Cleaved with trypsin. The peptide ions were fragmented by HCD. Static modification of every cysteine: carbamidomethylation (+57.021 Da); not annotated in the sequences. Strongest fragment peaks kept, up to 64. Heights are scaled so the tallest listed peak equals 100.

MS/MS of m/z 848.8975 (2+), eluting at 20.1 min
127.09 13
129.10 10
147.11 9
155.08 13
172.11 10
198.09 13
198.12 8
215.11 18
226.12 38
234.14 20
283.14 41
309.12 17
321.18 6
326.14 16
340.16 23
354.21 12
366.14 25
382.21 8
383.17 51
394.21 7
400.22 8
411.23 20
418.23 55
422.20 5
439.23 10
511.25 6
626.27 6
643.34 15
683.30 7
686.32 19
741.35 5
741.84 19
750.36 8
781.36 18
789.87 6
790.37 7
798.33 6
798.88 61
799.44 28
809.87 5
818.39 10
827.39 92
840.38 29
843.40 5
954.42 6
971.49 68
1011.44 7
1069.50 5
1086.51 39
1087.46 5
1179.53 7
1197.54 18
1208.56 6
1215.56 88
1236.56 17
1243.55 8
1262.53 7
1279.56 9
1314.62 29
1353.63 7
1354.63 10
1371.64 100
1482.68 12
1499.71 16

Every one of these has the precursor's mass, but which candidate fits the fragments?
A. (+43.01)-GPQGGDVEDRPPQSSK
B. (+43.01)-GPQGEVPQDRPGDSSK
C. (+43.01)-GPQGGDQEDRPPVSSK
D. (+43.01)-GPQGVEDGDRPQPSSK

Candidate D: (+43.01)-GPQGVEDGDRPQPSSK. Totals of matched b and y ions: 14 for A, 13 for B, 12 for C and 19 for D.

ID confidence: high
Peak annotations: 129.10 y1-H2O; 147.11 y1; 198.09 b2; 198.12 internal PQ-CO; 226.12 internal PQ; 234.14 y2; 283.14 internal PQG; 309.12 b3-NH3; 321.18 y3; 326.14 b3; 366.14 b4-NH3; 382.21 internal PQGV; 383.17 b4; 400.22 y4-H2O; 418.23 y4; 511.25 internal PQGVE; 626.27 internal PQGVED; 643.34 y6; 686.32 y13^2; 741.35 y14-H2O^2; 741.84 y14-NH3^2; 750.36 y14^2; 789.87 y15-H2O^2; 790.37 y15-NH3^2; 798.88 y15^2; 799.44 y7; 840.38 precursor-NH3^2; 971.49 y9; 1086.51 y10; 1197.54 y11-H2O; 1215.56 y11; 1262.53 b12-NH3; 1279.56 b12; 1314.62 y12; 1353.63 y13-H2O; 1354.63 y13-NH3; 1371.64 y13; 1482.68 y14-NH3; 1499.71 y14